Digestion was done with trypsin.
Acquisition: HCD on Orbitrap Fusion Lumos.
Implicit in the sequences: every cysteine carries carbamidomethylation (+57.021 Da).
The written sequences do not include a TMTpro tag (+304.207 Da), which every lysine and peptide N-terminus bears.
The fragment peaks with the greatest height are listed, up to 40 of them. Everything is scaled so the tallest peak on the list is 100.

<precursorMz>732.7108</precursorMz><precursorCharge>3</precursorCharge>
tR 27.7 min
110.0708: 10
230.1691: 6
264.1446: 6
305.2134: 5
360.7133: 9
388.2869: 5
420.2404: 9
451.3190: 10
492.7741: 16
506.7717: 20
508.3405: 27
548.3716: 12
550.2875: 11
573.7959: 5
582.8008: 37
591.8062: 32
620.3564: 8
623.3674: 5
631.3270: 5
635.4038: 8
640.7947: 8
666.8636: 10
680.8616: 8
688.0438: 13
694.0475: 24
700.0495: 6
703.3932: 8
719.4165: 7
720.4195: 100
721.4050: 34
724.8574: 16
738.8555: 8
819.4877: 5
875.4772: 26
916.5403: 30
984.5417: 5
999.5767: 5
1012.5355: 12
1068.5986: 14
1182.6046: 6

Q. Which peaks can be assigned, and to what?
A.
mz,ion
451.3190,y1+
508.3405,y2+
623.3674,y3+
720.4195,y4+
360.7133,y4++
819.4877,y5+
916.5403,y6+
420.2404,b1+
620.3564,b3+
721.4050,b4+
875.4772,b6+
1012.5355,b7+
506.7717,b7++
550.2875,b8++
640.7947,b9++
738.8555,b11++
999.5767,y7-H3PO4+
703.3932,b4-H2O+
1182.6046,b9-H3PO4+
591.8062,b9-H3PO4++
984.5417,a7+
700.0495,prec-H3PO4+++
110.0708,H immonium
305.2134,cleaved tag

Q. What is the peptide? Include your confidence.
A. DVTTPGHST[Phospho]PVPDGK - secure

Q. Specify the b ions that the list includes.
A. b1, b3, b4, b6, b7, b8, b9 and b11.